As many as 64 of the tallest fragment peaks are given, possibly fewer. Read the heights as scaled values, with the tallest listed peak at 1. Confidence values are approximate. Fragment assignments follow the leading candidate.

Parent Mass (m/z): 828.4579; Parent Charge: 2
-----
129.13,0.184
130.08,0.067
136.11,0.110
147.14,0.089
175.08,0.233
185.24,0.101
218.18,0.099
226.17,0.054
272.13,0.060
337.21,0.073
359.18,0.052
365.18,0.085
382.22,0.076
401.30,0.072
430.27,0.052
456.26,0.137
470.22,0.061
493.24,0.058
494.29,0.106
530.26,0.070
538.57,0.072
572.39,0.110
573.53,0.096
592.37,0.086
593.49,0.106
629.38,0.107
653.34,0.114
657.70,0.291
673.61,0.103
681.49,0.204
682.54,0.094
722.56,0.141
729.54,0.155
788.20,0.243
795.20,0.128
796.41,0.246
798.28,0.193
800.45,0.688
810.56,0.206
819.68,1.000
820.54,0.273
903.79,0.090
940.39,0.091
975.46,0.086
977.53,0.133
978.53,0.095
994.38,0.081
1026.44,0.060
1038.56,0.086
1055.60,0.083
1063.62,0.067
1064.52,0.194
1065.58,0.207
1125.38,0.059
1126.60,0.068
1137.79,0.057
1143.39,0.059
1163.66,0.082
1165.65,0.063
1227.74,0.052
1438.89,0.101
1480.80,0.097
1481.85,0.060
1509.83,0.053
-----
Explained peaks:
mz,ion
147.14,y1
218.18,y2
592.37,y6
975.46,y10
681.49,b6
1064.52,b10
1165.65,b11
1438.89,b14
1509.83,b15
653.34,a6
1137.79,a11
129.13,a1 or y1-H2O
819.68,precursor-H2O^2+
682.54,b6 isotope
Assignment: RALLNLPGTQTSGEAK (confidence 90%)
Modified residues: none | Monoisotopic mass: 1654.9002 Da | Mass error: +0.6 ppm | Explained intensity: 28% | Bond coverage: 5 of 15 | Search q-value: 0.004 | Source protein: Target of EGR1 protein 1 (TOE1, Q96GM8) | Protein positions: 347-362 | Measured neutral mass: 1654.901 Da

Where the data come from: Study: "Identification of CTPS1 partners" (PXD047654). The origin of the sample is Homo sapiens. The study asks which proteins associate with the CTP synthetase CTPS1. GFP-tagged CTPS1 or GFP alone was stably expressed in CTPS1-knockout HEK293T cells and pulled down with anti-GFP beads for interactor identification by LC-MS/MS, with four independent samples per bait. Conditions of this sample: strain: HEK293T; material: cells; extract: GFP-Trap immunoprecipitate, on-bead tryptic digest. Protease used: trypsin. Which instrument and fragmentation? Orbitrap Fusion and HCD. Low-resolution MS/MS; allow 0.5 m/z on fragment masses.